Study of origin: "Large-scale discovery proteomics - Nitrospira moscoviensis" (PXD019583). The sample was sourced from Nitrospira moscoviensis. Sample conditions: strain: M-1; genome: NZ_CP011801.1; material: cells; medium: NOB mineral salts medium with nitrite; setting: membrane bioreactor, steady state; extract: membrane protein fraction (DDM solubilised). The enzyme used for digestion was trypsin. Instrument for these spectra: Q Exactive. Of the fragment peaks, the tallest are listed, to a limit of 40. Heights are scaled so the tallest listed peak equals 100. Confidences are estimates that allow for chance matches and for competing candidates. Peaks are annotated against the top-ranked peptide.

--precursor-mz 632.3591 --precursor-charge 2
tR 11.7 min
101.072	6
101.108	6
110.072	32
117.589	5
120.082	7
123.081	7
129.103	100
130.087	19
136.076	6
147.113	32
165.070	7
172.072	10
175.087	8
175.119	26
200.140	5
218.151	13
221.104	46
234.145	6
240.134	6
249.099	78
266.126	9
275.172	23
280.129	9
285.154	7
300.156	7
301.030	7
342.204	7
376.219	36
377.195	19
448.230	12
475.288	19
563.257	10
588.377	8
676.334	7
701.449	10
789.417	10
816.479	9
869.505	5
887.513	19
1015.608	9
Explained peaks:
147.113  y1 +K
218.151  y2 +A
275.172  y3 +G
376.219  y4 +T
475.288  y5 +V
588.377  y6 +I
701.449  y7 +L
816.479  y8 +D
887.513  y9 +A
1015.608  y10 +K
249.099  b2 +[-17.0265]-QH
377.195  b3 +K
448.230  b4 +A
563.257  b5 +D
676.334  b6 +L
789.417  b7 +I
129.103  y1-H2O
130.087  y1-NH3
200.140  y2-H2O
869.505  y9-H2O
221.104  a2
300.156  int ADL
342.204  int DLI
101.072  imm Q
101.108  imm K
110.072  imm H
Plausible peptides:
- [-17.0265]-QHKADLIVTGAK [very high]
Mods: cyclisation to pyroglutamate on the N-terminus
Elemental formula: C56H94N16O17
Calculated monoisotopic mass: 1262.6983 Da
Mass error: +4.2 ppm
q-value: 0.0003
Protein match: Putative Universal stress protein UspA (NITMOv2_3819, A0A0K2GH77)
Position in protein: 245-256
Taxon: Nitrospira moscoviensis
Order taken from the database: Q1-H2